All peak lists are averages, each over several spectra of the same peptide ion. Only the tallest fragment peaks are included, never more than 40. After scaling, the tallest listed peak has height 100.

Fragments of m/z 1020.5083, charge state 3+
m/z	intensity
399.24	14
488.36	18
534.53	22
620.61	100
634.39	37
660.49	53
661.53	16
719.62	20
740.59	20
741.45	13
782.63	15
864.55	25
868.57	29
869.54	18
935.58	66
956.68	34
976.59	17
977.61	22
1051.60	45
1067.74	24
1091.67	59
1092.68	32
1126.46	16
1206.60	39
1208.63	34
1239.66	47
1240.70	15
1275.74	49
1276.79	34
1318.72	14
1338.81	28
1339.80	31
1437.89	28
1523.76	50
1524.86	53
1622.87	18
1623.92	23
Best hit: VLVHQYQAQGDVVVTSEDGVAMVESDRK
Reliability: probable, 90%
Modifications: none
Molecular formula: C130H211N37O46S
Cleavages seen: 12 of 27
Order taken from the database: V1-Y6, A8-Q9, G10-D11, T15-E17, G19-V20, M22-V23, E24-K28
Ions assigned: b11 2+ = 620.61, y8 = 935.58, y10 = 1091.67, y14 isotope = 1524.86, y14 = 1523.76, b11 = 1239.66, y11 = 1206.60, y5 = 634.39, y10 isotope = 1092.68, b7 = 868.57, b12 = 1338.81, b13 = 1437.89, y7 = 864.55, b9 = 1067.74, b9 2+ = 534.53, b13 2+ = 719.62, b6 = 740.59, y4-NH3 = 488.36, b7 isotope = 869.54, y15 = 1622.87, b11 isotope = 1240.70, y12-NH3 = 1318.72

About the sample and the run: Sample source (organism): Zea mays. Fragmentation technique: HCD. MS2 resolution: low (0.5 m/z tolerance).